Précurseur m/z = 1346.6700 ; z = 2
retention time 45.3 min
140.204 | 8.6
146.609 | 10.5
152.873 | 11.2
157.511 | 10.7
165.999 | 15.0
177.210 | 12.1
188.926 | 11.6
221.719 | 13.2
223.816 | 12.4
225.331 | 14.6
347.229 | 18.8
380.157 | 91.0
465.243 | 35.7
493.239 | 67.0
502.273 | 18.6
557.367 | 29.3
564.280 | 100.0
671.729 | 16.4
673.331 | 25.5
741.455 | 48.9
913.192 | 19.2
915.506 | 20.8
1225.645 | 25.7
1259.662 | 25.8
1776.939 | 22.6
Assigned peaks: b6-NH3 at 564.280, b4-NH3 at 380.157, b5-NH3 at 493.239, y7 at 741.455, y5 at 557.367, y12 at 1259.662, y9 at 915.506, y3 at 347.229
Candidate: QNPGLAYGNPYSGIQESSSPSPLSIK as its M+1 isotope
Certainty: 60%
Neutral mass: 2691.325 Da (M+1 peak)

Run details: Source organism: Homo sapiens. Protease used: trypsin. Fragmentation by HCD.